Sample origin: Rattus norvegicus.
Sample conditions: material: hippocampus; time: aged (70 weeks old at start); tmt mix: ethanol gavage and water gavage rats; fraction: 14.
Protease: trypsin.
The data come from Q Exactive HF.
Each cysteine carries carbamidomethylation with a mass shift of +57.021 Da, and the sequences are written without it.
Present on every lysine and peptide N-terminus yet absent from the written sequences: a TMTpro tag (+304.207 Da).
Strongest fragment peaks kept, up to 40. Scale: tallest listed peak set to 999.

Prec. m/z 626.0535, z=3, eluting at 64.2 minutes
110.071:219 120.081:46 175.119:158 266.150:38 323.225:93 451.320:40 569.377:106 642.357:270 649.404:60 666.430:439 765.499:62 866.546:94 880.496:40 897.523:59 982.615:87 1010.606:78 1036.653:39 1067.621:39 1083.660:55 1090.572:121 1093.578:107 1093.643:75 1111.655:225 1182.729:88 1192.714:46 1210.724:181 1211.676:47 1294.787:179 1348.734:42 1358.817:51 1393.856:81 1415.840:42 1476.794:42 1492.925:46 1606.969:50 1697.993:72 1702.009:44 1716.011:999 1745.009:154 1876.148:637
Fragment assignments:
175.119 → y1
266.150 → PPA internal
569.377 → y5
649.404 → y6-NH3
666.430 → y6
765.499 → y7
866.546 → y8
880.496 → b7-NH3
897.523 → b7
982.615 → a8
1010.606 → b8
1036.653 → y10
1083.660 → a9
1093.643 → b9-H2O
1111.655 → b9
1182.729 → a10
1192.714 → b10-H2O
1210.724 → b10
1358.817 → y14
1415.840 → y15
1876.148 → parent
Peptide call: RGPPGAGLTVPPALLR, probability 99%
PTMs: only the fixed ones | Elemental formula: C79[13C]7H147N23[15N]2O21 | Error: +0.4 ppm | Matched intensity: 50% | Cleavages seen: 9 of 15 | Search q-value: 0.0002 | Species: Rattus norvegicus | Neutral mass: 1875.139 Da